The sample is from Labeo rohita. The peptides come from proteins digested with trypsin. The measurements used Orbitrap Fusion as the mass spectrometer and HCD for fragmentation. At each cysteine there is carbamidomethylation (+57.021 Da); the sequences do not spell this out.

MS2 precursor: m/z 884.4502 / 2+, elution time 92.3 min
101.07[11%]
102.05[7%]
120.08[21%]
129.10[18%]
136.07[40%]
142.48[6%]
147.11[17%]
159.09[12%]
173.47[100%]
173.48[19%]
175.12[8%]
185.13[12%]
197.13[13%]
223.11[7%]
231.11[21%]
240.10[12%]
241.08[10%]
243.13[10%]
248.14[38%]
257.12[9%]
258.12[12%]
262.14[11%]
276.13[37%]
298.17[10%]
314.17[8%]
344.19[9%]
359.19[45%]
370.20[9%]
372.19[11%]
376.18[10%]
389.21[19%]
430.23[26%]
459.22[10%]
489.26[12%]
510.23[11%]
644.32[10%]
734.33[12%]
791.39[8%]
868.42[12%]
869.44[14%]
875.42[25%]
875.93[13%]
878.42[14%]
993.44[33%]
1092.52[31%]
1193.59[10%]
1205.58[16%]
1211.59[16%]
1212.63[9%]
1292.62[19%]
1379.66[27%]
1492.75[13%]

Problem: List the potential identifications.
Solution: QFISSLVDSFDVAPDK
Match confidence: probable

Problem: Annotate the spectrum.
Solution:
y1 147.11
y2 262.14
y3 359.19
y4 430.23
y6 644.32
y7 791.39
y8 878.42
y9 993.44
y10 1092.52
y11 1205.58
y12 1292.62
y13 1379.66
y14 1492.75
b2 276.13
b3 389.21
y1-H2O 129.10
b2-H2O 258.12
b3-NH3 372.19
b4-NH3 459.22
a1 101.07
a2 248.14
p-H2O++ 875.42
p-NH3++ 875.93
immonium F 120.08

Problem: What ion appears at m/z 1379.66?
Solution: Identity of m/z 1379.66: y13 - the last 13 residues (SSLVDSFDVAPDK), charge 1+.

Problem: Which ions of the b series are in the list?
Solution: b2 and b3.

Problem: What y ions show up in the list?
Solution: y1, y2, y3, y4, y6, y7, y8, y9, y10, y11, y12, y13 and y14.